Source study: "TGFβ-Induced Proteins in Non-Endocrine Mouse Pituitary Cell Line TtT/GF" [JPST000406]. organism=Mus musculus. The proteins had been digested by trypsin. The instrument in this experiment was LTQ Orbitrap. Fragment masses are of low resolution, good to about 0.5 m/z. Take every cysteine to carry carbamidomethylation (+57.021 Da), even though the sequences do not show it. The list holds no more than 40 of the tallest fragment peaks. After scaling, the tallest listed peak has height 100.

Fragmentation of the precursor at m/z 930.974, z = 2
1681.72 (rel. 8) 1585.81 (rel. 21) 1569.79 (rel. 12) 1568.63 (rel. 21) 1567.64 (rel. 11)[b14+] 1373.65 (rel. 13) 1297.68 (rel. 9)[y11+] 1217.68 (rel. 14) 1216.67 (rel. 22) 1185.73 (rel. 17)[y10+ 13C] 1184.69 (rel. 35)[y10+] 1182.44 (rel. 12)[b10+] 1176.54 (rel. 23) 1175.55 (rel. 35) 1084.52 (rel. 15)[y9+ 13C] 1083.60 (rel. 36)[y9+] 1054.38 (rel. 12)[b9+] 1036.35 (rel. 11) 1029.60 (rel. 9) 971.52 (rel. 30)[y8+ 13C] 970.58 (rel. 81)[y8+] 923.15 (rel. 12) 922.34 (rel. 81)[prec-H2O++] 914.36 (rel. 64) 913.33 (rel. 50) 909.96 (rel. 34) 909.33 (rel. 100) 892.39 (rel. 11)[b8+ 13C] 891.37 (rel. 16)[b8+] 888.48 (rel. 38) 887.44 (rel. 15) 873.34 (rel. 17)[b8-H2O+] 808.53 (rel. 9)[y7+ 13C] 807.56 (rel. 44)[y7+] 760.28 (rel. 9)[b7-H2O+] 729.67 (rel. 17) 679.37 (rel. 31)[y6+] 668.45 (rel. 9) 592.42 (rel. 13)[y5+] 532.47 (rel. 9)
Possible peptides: {"FEDGDLTLYQSNAILR[Label:13C(6)]": "99%"}
Formula: C76[13C]6H127N21O28
Bonds covered: 8 of 15